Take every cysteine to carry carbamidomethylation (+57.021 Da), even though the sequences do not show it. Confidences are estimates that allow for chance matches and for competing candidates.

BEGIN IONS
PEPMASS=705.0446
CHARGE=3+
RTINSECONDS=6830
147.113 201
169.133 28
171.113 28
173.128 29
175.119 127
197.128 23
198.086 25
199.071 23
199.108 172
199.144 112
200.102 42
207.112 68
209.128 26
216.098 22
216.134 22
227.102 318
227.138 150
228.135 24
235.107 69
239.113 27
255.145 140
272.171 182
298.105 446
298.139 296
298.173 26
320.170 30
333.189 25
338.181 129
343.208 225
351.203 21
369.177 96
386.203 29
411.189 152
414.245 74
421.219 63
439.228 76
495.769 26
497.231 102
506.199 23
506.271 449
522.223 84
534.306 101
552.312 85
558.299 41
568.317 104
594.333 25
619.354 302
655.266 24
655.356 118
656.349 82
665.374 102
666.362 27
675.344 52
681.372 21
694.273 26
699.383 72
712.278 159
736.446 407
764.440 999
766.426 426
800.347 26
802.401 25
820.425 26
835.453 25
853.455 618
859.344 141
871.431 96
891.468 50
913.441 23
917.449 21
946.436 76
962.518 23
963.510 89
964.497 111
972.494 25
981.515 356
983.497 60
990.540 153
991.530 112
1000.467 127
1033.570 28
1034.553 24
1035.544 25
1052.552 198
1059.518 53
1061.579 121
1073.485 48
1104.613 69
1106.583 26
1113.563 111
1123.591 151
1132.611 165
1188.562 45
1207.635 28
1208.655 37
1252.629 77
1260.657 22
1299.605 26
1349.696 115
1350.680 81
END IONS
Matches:
- VASRPGPVPEAAQSFLYAPR (0.99)
Modifications: none
Molecular formula: C96H149N27O27
Mass error: +0.2 ppm
Explained intensity: 66%
Bond coverage: 16 of 19
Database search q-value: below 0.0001
From protein: Myosin-14 (Myh14, Q6URW6)
Protein positions: 13-32
Protein's organism: Mus musculus
Stretches of unproven order: V1-A2, S3-R4, P5-G6
Assignments: y1 175.119; y2 272.171; y3 343.208; y4 506.271; y5 619.354; y6 766.426; y7 853.455; y8 981.515; y9 1052.552; y10 1123.591; y11 1252.629; y12 1349.696; y12^2 675.344; b2 171.113; b4 414.245; b6 568.317; b7 665.374; b7^2 333.189; b8 764.440; b10 990.540; b10^2 495.769; b11 1061.579; b12 1132.611; b13 1260.657; y2-17 255.145; y7-18 835.453; y8-18 963.510; y8-17 964.497; b12-17^2 558.299; a8 736.446; a12 1104.613; internal PV-28 169.133; internal PV 197.128; internal QS-18 198.086; internal PE-28 199.108; internal AQ 200.102; internal SF-28 207.112; internal QS 216.098; internal PE 227.102; internal SF 235.107; internal PEA 298.139; internal PGPV 351.203; internal PEAA 369.177; internal PEAAQ 497.231

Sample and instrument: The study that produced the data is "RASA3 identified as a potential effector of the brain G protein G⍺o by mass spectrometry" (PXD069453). Taxonomy: Mus musculus. The sample: material: whole brain lysate immunoprecipitate; treatment: anti-Gαo IP, GTPγS; dose: 100 µM nucleotide; extract: gel plug in-gel tryptic digest. The protein sample was treated with trypsin for digestion. The measurements were made on Q Exactive Plus.